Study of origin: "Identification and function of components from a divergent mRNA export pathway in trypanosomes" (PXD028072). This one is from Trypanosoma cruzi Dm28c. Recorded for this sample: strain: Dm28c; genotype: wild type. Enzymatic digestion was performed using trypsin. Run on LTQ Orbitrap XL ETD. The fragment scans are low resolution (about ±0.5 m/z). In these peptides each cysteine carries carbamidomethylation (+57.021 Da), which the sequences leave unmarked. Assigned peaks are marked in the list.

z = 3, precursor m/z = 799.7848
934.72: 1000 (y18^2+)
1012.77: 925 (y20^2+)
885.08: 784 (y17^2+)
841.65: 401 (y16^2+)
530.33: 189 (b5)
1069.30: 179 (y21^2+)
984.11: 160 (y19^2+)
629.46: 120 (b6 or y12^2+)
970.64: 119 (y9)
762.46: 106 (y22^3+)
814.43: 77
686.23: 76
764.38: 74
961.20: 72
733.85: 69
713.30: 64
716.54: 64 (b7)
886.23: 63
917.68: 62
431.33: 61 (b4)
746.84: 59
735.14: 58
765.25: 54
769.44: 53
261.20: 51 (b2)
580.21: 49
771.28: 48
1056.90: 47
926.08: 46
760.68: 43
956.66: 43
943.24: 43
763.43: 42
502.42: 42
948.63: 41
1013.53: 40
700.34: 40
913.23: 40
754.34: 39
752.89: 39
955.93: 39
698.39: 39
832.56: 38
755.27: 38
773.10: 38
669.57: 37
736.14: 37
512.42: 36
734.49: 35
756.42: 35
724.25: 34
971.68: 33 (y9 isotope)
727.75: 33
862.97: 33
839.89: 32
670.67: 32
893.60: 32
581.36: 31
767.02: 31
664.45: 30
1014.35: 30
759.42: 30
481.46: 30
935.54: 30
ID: (ac)-AFIGVVSNPVNSTVPIAAETLKK
Reliability: 90%
Chemical formula: C109H181N27O33; Precursor mass error: +0.4 ppm; Matched intensity: 66%; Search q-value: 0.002; From protein: Malate dehydrogenase (TCDM_04026, V5BHN5); Location: 119-141; Taxon: Trypanosoma cruzi; Residues the ladder does not order: N8-V14, P15-K23